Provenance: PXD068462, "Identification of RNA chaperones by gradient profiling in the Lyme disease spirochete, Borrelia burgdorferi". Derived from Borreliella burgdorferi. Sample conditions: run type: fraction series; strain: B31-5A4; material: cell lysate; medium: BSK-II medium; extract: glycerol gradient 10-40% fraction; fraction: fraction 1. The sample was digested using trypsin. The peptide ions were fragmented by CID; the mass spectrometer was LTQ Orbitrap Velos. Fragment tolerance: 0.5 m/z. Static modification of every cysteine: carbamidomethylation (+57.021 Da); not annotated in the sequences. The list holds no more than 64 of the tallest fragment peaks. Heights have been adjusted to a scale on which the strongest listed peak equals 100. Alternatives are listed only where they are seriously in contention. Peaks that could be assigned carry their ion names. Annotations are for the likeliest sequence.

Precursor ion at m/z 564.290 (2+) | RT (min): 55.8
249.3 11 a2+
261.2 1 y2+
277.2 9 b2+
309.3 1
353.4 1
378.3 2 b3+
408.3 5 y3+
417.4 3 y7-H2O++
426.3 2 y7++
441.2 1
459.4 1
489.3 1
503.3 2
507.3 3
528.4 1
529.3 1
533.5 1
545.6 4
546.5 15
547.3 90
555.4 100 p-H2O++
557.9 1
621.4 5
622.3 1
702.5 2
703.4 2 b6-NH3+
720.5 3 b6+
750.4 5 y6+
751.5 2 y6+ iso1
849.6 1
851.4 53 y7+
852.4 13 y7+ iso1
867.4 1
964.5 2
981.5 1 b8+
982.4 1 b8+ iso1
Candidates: {"YLTENVFNK": "near certain, 99%"}
Molecular formula: C52H78N12O16; Monoisotopic mass: 1126.5659 Da; Intensity explained: 61%; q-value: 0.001; Measured neutral mass: 1126.565 Da; Stretches of unproven order: Y1-L2, E4-V6